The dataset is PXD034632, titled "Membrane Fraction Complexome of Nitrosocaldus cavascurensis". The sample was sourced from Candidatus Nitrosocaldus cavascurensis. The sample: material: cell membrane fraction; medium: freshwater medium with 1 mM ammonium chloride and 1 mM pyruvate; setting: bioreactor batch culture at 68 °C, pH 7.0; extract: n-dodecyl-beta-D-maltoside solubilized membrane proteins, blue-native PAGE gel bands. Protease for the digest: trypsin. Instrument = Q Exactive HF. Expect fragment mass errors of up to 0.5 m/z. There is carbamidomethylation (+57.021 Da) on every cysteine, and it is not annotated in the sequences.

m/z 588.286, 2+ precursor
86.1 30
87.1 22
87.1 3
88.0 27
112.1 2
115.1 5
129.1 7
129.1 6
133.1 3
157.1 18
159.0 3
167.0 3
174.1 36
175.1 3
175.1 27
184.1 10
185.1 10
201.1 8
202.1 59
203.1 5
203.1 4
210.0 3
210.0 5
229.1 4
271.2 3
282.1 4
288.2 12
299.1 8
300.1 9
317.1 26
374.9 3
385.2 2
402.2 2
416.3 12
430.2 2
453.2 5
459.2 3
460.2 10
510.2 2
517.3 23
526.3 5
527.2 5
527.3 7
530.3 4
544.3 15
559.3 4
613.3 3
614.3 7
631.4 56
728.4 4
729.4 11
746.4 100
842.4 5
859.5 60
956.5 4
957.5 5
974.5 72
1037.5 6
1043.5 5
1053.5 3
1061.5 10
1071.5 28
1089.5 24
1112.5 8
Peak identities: imm. L/I = 86.1 | y9-NH3 = 1071.5 | y4 = 517.3 | y1-H2O = 157.1 | b3 = 288.2 | b5 = 530.3 | b2 = 159.0
Best candidate: SAEEIEADRR, probability 0.85
Modifications: none
Calculated monoisotopic mass: 1174.5578 Da
Bond coverage: 4 of 9
From protein: Uncharacterized protein (NCAV_0977, A0A2K5ARC7)
Measured neutral mass: 1174.557 Da
Residues the ladder does not order: S1-A2, E4-I5, A7-R10